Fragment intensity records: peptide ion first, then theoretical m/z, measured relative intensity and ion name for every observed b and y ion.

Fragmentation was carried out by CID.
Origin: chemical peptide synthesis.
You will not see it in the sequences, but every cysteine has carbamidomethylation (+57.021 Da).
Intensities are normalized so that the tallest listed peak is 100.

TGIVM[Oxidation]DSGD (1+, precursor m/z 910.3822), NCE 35
272.160 3 b3
371.229 7 b4
393.125 1 y4
518.264 38 b5
540.161 100 y5
633.291 81 b6
639.229 86 y6
720.323 93 b7
752.313 13 y7
777.345 81 b8
809.335 8 y8

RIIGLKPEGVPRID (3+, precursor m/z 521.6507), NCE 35
383.277 8 b3
389.769 6 b7 2+
440.298 5 b4
441.738 100 y8 2+
454.290 5 b8 2+
500.283 24 y4
505.785 5 y9 2+
532.335 1 b10 2+
553.382 27 b5
599.351 2 y5
647.380 1 y12 2+
656.373 28 y6
681.477 71 b6
703.922 3 y13 2+
785.415 10 y7
882.468 20 y8

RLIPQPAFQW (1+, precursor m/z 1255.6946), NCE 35
383.277 7 b3
480.329 9 b4
551.261 2 y4
608.388 33 b5
648.314 100 y5
705.441 6 b6
776.373 15 y6
873.425 62 y7
923.546 50 b8
986.509 24 y8
1051.605 85 b9
1099.594 5 y9

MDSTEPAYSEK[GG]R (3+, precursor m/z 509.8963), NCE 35
175.119 3 y1
209.132 2 y2 2+
247.075 18 b2
273.653 1 y3 2+
317.169 7 y4 2+
334.107 4 b3
398.701 20 y5 2+
417.257 15 y2
434.220 3 y6 2+
435.154 2 b4
482.746 32 y7 2+
546.299 12 y3
547.267 15 y8 2+
564.197 7 b5
597.791 7 y9 2+
633.331 30 y4
641.307 58 y10 2+
661.250 3 b6
677.285 2 b11 2+
698.821 100 y11 2+
732.287 12 b7
796.395 9 y5
895.350 2 b8
964.485 6 y7

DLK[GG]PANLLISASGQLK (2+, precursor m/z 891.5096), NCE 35
445.277 1 y4
471.256 47 b3
532.309 3 y5
603.346 3 y6
639.346 2 b5
656.385 1 y13 2+
690.378 18 y7
753.389 2 b6
777.454 40 y14 2+
803.462 8 y8
818.457 6 b15 2+
833.996 12 y15 2+
866.473 5 b7
916.546 9 y9
979.557 4 b8
1029.630 5 y10
1092.641 8 b9
1143.673 4 y11
1179.673 2 b10
1214.710 2 y12
1250.710 2 b11
1311.763 100 y13
1337.742 1 b12

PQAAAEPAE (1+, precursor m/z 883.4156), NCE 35
297.156 5 b3
316.150 7 y3
368.193 8 b4
439.230 7 b5
445.193 3 y4
568.273 100 b6
587.267 3 y6
658.304 7 y7
665.325 6 b7
736.362 22 b8

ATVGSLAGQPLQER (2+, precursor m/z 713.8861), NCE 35
272.160 1 b3
304.162 5 y2
329.182 2 b4
416.214 1 b5
432.220 8 y3
529.298 6 b6
545.304 2 y4
578.309 4 y11 2+
600.335 13 b7
627.844 19 y12 2+
642.357 100 y5
657.357 5 b8
678.367 3 y13 2+
770.416 16 y6
785.415 36 b9
827.437 73 y7
882.468 1 b10
898.474 44 y8
995.552 5 b11
1011.558 9 y9
1098.590 4 y10
1123.611 6 b12
1155.612 5 y11
1252.653 3 b13